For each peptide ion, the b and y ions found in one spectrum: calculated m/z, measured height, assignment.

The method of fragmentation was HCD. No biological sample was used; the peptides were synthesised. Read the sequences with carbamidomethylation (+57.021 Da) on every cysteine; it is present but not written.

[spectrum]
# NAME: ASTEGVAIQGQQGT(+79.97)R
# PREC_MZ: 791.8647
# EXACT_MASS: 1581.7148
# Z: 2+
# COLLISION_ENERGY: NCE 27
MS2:
1) 175.119   60 <y(1)>
2) 389.167   60 <b(4)>
3) 446.188   90 <b(5)>
4) 541.213   70 <y(4)>
5) 545.257   230 <b(6)>
6) 616.294   170 <b(7)>
7) 726.293   539 <y(6)>
8) 729.378   90 <b(8)>
9) 854.352   200 <y(7)>
10) 857.436   60 <b(9)>
11) 967.436   519 <y(8)>
12) 1038.473   999 <y(9)>
13) 1137.541   130 <y(10)>
14) 1194.563   260 <y(11)>

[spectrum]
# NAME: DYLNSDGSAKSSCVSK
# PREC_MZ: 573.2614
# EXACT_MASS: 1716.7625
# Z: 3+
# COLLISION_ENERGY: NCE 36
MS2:
1) 147.113   411 <y(1)>
2) 234.145   881 <y(2)>
3) 279.098   999 <b(2)>
4) 333.213   176 <y(3)>
5) 433.724   59 <y(8)^2>
6) 477.240   118 <y(9)^2>
7) 493.244   118 <y(4)>
8) 505.750   470 <y(10)^2>
9) 563.264   294 <y(11)^2>
10) 580.276   235 <y(5)>
11) 606.780   764 <y(12)^2>
12) 663.801   940 <y(13)^2>
13) 667.308   940 <y(6)>
14) 720.343   588 <y(14)^2>
15) 795.403   411 <y(7)>
16) 866.440   411 <y(8)>
17) 953.472   176 <y(9)>
18) 1010.494   470 <y(10)>
19) 1125.521   235 <y(11)>
20) 1212.552   176 <y(12)>

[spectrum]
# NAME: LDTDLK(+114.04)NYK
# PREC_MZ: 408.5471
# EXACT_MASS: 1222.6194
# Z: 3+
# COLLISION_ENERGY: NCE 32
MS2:
1) 147.113   450 <y(1)>
2) 229.118   599 <b(2)>
3) 310.176   430 <y(2)>
4) 330.166   100 <b(3)>
5) 390.224   80 <y(5)^2>
6) 424.219   999 <y(3)>
7) 445.193   200 <b(4)>
8) 447.738   40 <y(6)^2>
9) 498.261   50 <y(7)^2>
10) 558.277   30 <b(5)>
11) 666.357   579 <y(4)>
12) 779.441   310 <y(5)>
13) 894.468   360 <y(6)>
14) 995.516   10 <y(7)>

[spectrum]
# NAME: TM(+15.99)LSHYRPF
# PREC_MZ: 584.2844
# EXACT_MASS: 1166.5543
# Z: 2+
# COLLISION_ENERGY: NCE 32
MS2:
1) 249.090   889 <b(2)>
2) 263.139   380 <y(2)>
3) 360.185   300 <y(5)^2>
4) 362.174   170 <b(3)>
5) 403.701   260 <y(6)^2>
6) 419.240   230 <y(3)>
7) 449.206   70 <b(4)>
8) 453.219   140 <b(7)^2>
9) 460.243   370 <y(7)^2>
10) 533.761   250 <y(8)^2>
11) 582.303   619 <y(4)>
12) 586.265   50 <b(5)>
13) 719.362   649 <y(5)>
14) 749.329   30 <b(6)>
15) 806.394   999 <y(6)>
16) 905.430   100 <b(7)>
17) 919.478   859 <y(7)>
18) 1066.514   20 <y(8)>